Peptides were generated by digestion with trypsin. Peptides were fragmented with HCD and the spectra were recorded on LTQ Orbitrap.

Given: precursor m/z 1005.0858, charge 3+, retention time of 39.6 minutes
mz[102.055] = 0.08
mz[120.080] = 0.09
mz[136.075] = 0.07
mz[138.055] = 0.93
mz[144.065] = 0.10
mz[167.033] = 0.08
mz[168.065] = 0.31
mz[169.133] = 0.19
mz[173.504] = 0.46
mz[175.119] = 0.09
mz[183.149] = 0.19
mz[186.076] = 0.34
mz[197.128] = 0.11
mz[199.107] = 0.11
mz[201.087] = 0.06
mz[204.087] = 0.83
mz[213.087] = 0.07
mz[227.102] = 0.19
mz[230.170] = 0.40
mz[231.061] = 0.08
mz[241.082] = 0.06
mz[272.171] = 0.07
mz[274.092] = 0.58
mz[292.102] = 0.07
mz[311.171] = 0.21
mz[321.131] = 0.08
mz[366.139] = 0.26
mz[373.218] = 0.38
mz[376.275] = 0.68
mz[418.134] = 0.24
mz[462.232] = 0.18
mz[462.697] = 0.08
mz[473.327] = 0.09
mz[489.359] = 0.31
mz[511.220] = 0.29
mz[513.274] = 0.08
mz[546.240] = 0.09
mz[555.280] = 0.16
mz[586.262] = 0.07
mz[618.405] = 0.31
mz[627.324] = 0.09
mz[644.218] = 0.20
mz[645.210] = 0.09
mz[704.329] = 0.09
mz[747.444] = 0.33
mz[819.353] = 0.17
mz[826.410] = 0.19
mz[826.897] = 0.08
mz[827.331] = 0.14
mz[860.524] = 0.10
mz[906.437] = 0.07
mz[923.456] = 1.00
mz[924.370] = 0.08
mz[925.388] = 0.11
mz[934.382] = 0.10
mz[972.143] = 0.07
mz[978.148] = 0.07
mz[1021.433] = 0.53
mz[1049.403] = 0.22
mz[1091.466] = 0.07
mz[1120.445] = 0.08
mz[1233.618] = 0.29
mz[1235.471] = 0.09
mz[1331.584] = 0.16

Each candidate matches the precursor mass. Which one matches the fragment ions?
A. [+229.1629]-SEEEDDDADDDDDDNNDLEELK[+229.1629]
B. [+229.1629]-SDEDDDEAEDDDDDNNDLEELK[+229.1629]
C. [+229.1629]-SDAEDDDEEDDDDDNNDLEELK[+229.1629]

Option: A; peptide: [+229.1629]-SEEEDDDADDDDDDNNDLEELK[+229.1629]. Matched b and y ions: 11 for A, 6 for B and 6 for C.

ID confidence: firm, 99%
Marked peaks:
  102.055 imm(E)
  230.170 intact tag
  376.275 y1
  489.359 y2
  618.405 y3
  704.329 b4
  747.444 y4
  819.353 b5
  860.524 y5
  934.382 b6
  1049.403 b7
  1120.445 b8
  1235.471 b9